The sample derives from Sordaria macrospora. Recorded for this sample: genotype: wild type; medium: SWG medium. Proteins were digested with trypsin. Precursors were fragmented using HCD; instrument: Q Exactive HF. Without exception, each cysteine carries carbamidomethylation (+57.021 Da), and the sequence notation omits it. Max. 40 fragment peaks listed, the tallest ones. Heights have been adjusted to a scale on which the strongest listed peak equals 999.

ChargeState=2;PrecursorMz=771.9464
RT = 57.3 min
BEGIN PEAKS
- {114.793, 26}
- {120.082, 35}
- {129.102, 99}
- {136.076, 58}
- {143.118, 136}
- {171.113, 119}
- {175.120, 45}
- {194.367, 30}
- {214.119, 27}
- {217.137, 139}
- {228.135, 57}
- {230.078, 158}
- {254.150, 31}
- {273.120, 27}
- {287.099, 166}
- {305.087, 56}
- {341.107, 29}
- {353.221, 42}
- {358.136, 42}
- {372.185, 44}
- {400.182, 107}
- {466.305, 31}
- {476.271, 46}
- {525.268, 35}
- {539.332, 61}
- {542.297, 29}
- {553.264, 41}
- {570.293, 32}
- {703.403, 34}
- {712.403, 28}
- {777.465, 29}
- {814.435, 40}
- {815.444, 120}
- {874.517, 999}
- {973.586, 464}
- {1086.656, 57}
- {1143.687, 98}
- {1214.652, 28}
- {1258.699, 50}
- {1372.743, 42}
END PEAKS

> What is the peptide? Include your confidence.
AVNDGIVPGVVLYAR
Posterior probability: 90%

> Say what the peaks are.
y8 at 874.52 | y9 at 973.59 | int. NDG at 287.10 | int. ND at 230.08 | a2 at 143.12 | b2 at 171.11 | b4 at 400.18 | y11 at 1143.69 | immonium Y at 136.08 | y10 at 1086.66 | y12 at 1258.70 | y1 at 175.12 | int. VPGV at 353.22 | y13 at 1372.74 | b6-NH3 at 553.26 | y6-NH3 at 703.40 | b6 at 570.29 | int. VPG at 254.15 | int. PGVVL at 466.31 | a6 at 542.30 | y7 at 777.47 | int. VN at 214.12

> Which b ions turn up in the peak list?
b2, b4 and b6.

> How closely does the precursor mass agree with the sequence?
The deviation from the calculated m/z of 771.9356 is +14.0 ppm.

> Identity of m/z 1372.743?
At m/z 1372.743 the ion is y13, which denotes the last 13 residues (NDGIVPGVVLYAR), charge 1+.

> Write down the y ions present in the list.
y1, y7, y8, y9, y10, y11, y12 and y13.